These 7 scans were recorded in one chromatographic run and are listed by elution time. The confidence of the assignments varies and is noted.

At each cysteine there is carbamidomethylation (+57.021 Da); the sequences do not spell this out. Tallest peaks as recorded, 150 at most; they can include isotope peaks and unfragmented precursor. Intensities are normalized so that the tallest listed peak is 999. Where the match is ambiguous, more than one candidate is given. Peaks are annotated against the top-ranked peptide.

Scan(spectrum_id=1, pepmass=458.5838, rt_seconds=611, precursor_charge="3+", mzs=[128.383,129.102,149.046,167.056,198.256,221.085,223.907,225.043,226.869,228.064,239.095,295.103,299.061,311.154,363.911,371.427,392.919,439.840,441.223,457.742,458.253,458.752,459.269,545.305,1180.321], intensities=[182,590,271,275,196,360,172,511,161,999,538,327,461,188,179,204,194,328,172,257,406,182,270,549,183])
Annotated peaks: [(545.305, "y5"), (129.102, "b2^2")]
Suggested sequence: KKEQSEVSVSPR - weak, 60%

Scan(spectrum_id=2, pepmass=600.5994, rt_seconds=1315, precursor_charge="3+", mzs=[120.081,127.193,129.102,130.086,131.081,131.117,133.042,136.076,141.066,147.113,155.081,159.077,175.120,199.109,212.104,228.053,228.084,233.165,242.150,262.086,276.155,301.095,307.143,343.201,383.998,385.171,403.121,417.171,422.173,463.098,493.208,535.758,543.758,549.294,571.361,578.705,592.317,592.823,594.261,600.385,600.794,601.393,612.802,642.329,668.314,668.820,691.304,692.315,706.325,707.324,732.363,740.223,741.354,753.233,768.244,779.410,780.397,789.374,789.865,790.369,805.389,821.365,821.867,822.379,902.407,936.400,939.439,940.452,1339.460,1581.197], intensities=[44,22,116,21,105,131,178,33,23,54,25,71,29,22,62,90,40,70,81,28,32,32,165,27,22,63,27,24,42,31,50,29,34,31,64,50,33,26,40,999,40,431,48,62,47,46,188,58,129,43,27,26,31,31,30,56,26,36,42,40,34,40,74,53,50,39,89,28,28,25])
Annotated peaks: [(147.113, "y1"), (276.155, "y2"), (212.104, "y3^2"), (706.325, "y5"), (805.389, "y6"), (535.758, "y8^2"), (612.802, "y10^2"), (741.354, "y12^2"), (821.365, "y13^2"), (159.077, "b2"), (129.102, "y1-18"), (130.086, "y1-17"), (642.329, "y5-64"), (668.314, "y11-17^2"), (141.066, "b2-18"), (301.095, "b3-18"), (131.081, "a2"), (133.042, "C(cam) immonium"), (668.820, "y11-17^2 iso1"), (707.324, "y5 iso1"), (821.867, "y13^2 iso1")]
Suggested sequence: GTCEQGPHQVPWM[+15.9949]EK - very strong, 99%
Bonds covered: 9 of 14; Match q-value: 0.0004; Protein: Progranulin (GRN, P28799)

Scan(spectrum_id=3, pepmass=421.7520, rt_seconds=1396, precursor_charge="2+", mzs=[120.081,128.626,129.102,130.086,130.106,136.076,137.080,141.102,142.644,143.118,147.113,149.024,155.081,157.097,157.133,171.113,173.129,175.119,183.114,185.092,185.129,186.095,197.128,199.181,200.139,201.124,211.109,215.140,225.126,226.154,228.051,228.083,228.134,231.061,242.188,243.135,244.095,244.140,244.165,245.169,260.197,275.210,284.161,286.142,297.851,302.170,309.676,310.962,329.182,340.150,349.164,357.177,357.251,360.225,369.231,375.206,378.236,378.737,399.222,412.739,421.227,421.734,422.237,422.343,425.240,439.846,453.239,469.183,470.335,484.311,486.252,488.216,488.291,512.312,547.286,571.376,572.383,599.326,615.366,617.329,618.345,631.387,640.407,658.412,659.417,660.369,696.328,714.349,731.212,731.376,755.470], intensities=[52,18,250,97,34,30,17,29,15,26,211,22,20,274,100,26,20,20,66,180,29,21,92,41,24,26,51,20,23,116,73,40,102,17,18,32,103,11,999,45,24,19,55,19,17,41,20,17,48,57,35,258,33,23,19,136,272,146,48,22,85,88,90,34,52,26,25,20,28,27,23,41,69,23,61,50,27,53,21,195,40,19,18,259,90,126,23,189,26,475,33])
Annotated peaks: [(147.113, "y1"), (244.165, "y2"), (357.251, "y3"), (470.335, "y4"), (571.376, "y5"), (658.412, "y6"), (755.470, "y7"), (378.236, "y7^2"), (185.092, "b2"), (486.252, "b5"), (129.102, "y1-18"), (130.086, "y1-17"), (226.154, "y2-18"), (640.407, "y6-18"), (369.231, "y7-18^2"), (157.097, "a2"), (284.161, "internal STL-18"), (286.142, "internal PST"), (302.170, "internal STL"), (399.222, "internal PSTL"), (130.106, "y1-18 iso1"), (186.095, "b2 iso1"), (245.169, "y2 iso1"), (378.737, "y7^2 iso1"), (572.383, "y5 iso1"), (659.417, "y6 iso1")]
Suggested sequence: SPSTLLPK - very strong, 99%
Bonds covered: 7 of 7; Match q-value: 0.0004; Protein: Microtubule-associated protein 4 (MAP4, P27816)

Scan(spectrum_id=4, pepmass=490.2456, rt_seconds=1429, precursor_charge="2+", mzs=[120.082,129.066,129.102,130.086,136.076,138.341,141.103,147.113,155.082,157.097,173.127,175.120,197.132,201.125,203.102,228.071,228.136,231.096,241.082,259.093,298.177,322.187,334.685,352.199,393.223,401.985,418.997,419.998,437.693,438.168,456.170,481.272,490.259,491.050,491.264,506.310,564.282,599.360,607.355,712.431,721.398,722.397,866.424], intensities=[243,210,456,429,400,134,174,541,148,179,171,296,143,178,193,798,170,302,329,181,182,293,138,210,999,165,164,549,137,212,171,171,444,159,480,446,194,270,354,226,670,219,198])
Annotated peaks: [(175.120, "y1"), (322.187, "y2"), (393.223, "y3"), (506.310, "y4"), (607.355, "y5"), (721.398, "y6"), (259.093, "b2"), (352.199, "y6-18^2"), (241.082, "b2-18"), (456.170, "b4-18"), (231.096, "a2"), (120.082, "F immonium"), (722.397, "y6 iso1")]
Suggested sequence: EENTIAFR - very strong, 99%
Bonds covered: 6 of 7; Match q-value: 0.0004; Protein: Mucolipin-1 (MCOLN1, Q9GZU1)

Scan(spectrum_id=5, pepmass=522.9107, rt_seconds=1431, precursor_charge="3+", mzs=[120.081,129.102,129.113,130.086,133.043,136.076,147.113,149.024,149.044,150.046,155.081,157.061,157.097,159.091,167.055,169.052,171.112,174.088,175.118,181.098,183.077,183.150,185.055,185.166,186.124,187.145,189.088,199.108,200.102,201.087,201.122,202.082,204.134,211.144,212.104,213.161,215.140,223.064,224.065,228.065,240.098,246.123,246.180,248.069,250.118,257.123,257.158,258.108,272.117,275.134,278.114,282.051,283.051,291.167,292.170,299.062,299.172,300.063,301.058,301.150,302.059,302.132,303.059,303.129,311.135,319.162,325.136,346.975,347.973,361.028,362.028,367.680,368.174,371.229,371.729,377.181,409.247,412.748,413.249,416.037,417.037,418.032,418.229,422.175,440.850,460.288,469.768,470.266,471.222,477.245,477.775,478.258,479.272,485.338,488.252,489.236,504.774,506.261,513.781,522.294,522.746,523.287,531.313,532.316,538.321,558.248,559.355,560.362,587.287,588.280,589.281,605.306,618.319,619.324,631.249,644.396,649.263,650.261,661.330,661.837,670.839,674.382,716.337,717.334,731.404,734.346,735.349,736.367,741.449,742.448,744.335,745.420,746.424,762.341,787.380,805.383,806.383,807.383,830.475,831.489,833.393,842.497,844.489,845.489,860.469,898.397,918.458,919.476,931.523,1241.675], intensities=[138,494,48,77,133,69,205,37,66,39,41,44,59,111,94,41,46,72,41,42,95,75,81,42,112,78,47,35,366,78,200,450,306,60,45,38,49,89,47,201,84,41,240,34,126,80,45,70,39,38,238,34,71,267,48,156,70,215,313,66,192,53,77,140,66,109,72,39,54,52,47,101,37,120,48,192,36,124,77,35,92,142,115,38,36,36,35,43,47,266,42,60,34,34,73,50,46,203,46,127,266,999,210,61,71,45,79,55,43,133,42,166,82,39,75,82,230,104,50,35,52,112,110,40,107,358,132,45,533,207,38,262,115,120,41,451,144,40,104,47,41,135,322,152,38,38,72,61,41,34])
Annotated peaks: [(147.113, "y1"), (204.134, "y2"), (291.167, "y3"), (477.245, "y4"), (605.306, "y5"), (734.346, "y6"), (367.680, "y6^2"), (805.383, "y7"), (918.458, "y8"), (186.124, "b2"), (301.150, "b3"), (489.236, "b5"), (649.263, "b6"), (325.136, "b6^2"), (762.341, "b7"), (833.393, "b8"), (129.102, "y1-18"), (130.086, "y1-17"), (587.287, "y5-18"), (588.280, "y5-17"), (716.337, "y6-18"), (787.380, "y7-18"), (471.222, "b5-18"), (631.249, "b6-18"), (744.335, "b7-18"), (133.043, "C(cam) immonium"), (159.091, "W immonium"), (292.170, "y3 iso1"), (589.281, "y5-17 iso1"), (650.261, "b6 iso1"), (717.334, "y6-18 iso1"), (735.349, "y6 iso1"), (806.383, "y7 iso1"), (807.383, "y7 iso2")]
Suggested sequence: GKDTSCLAEQWSGK - very strong, 99%
Bonds covered: 11 of 13; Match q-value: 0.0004; Protein: Protein canopy homolog 3 (CNPY3, Q9BT09)

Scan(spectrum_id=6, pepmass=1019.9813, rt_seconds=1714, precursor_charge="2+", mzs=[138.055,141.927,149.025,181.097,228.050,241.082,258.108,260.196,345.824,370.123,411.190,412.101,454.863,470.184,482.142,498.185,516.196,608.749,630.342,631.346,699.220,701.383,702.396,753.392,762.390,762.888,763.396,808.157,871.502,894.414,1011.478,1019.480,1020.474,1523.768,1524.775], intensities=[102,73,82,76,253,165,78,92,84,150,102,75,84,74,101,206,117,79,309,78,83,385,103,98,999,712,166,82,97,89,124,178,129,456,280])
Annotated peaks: [(260.196, "y2"), (630.342, "y6"), (701.383, "y7"), (1523.768, "y15"), (762.390, "y15^2"), (258.108, "b2"), (516.196, "b4"), (753.392, "y15-18^2"), (241.082, "b2-17"), (370.123, "b3-17"), (498.185, "b4-18"), (1011.478, "precursor-17^2"), (411.190, "internal PPTD"), (631.346, "y6 iso1"), (762.888, "y15^2 iso1"), (763.396, "y15^2 iso2"), (1524.775, "y15 iso1")]
Suggested sequence: QEEEPPTDNQGIAPSGEIK - strong, 90%
Bonds covered: 5 of 18; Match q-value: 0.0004; Protein: P antigen family member 5 (PAGE5, Q96GU1)

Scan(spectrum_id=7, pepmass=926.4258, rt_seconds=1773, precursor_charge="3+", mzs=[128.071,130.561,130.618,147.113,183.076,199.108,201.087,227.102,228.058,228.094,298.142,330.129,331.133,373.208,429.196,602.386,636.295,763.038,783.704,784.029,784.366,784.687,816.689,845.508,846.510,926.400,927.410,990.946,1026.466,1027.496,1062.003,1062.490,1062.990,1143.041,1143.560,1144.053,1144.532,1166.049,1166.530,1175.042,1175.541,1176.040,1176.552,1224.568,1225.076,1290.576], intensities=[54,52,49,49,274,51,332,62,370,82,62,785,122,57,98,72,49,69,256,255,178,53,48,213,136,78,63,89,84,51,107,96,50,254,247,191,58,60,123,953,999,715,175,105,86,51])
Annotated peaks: [(147.113, "y1"), (373.208, "y3"), (990.946, "y17^2"), (1026.466, "y18^2"), (1062.003, "y19^2"), (1175.042, "y21^2"), (1224.568, "y22^2"), (201.087, "b2"), (330.129, "b3"), (429.196, "b4"), (1290.576, "y11-18"), (1143.041, "y21-64^2"), (1166.049, "y21-18^2"), (1166.530, "y21-17^2"), (183.076, "b2-18"), (199.108, "internal PE-28"), (227.102, "internal PE"), (298.142, "internal PEA"), (331.133, "b3 iso1"), (1175.541, "y21^2 iso1"), (1176.040, "y21^2 iso2"), (1225.076, "y22^2 iso1")]
Suggested sequence: [+42.0106]-SAEVPEAASAEEQKEM[+15.9949]EDKVTSPEK - strong, 90%
Bonds covered: 8 of 24; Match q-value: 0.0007; Protein: cAMP-regulated phosphoprotein 19 (ARPP19, P56211)

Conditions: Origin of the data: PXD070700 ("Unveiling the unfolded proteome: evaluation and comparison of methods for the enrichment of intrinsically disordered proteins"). The sample is from Homo sapiens. Sample conditions: strain: MDA-MB-231; material: cells; health: breast adenocarcinoma; medium: DMEM with 10% fetal bovine serum; extract: perchloric acid extraction (5%). Proteins were cut into peptides with trypsin. Fragmentation by HCD; spectra measured on Orbitrap Exploris 240.